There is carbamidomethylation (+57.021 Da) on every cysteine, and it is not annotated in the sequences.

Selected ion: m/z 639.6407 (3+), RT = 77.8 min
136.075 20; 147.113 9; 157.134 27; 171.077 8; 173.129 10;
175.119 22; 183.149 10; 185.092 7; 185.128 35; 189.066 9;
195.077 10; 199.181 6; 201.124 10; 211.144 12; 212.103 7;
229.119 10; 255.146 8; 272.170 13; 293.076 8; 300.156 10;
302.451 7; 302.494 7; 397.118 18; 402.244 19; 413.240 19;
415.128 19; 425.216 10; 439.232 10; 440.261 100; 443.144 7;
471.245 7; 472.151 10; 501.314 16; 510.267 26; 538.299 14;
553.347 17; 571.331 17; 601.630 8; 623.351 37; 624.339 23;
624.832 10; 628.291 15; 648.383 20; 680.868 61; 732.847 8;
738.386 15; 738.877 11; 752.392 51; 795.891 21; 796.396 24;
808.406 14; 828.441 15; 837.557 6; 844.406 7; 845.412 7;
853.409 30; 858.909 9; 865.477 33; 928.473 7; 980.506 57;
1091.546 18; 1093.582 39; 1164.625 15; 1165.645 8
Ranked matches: {"NPDN[Deamidated]DIRPWCFVLNR": "90%"}
Modifications: deamidation on N4; Calculated monoisotopic mass: 1915.8999 Da; Mass error: +0.2 ppm; Explained intensity: 26%; Bonds covered: 11 of 14; Source protein: Coagulation factor XII (F12, P00748); Location: 268-282; Stretches of unproven order: I6-R7, P8-W9, L13-N14
Ions assigned:
y1	175.119
b2-17	195.077
b2	212.103
y3	402.244
y4	501.314
y14^3	601.630
y5	648.383
y10^2	680.868
y11^2	738.386
y12^2	795.891
y12^2 13C	796.396
y6	808.406
y13-18^2	844.406
y13^2	853.409
y8	1091.546

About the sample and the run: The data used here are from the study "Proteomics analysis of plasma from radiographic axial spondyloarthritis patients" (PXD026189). The sample under study is from Homo sapiens. The peptides come from proteins digested with trypsin. The instrument in this experiment was Q Exactive HF.